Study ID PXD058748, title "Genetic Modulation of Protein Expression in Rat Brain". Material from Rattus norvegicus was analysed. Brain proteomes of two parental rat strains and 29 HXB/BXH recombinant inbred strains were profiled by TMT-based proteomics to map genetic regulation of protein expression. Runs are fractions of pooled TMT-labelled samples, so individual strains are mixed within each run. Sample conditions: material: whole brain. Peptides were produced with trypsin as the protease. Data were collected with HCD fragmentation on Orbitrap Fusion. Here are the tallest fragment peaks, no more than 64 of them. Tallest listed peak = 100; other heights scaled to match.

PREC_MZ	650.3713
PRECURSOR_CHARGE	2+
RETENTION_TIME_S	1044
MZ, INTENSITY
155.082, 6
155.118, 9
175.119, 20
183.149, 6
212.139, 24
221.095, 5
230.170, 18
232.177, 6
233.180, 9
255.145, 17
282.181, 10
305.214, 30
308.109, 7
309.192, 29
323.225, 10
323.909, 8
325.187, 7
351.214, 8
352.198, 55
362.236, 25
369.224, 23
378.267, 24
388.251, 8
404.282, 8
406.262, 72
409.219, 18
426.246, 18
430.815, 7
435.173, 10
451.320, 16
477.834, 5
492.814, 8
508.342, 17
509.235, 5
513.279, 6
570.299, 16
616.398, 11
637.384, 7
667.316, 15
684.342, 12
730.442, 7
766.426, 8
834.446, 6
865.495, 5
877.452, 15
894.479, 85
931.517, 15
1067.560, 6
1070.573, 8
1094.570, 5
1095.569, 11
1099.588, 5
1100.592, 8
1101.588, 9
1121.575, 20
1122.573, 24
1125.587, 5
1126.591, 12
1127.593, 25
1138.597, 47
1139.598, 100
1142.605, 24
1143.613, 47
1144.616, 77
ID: [TMTpro]-TPLNGSGPPR
Certainty: 99%
Formula: C50[13C]7H95N15[15N]2O17; Monoisotopic mass: 1298.7267 Da; Explained intensity: 40%; Bonds covered: 7 of 9; Source protein: EMAP like 2 (Eml2, A0A8L2QPN8); Protein positions: 134-143; Organism: Rattus norvegicus
What each peak is:
* 175.119 = y(1)
* 369.224 = y(3)
* 426.246 = y(4)
* 513.279 = y(5)
* 570.299 = y(6)
* 684.342 = y(7)
* 894.479 = y(9)
* 406.262 = b(1)
* 616.398 = b(3)
* 730.442 = b(4)
* 931.517 = b(7)
* 255.145 = y(2)-NH3
* 351.214 = y(3)-H2O
* 352.198 = y(3)-NH3
* 409.219 = y(4)-NH3
* 667.316 = y(7)-NH3
* 877.452 = y(9)-NH3
* 378.267 = a(1)
* 325.187 = int PLN
* 305.214 = whole tag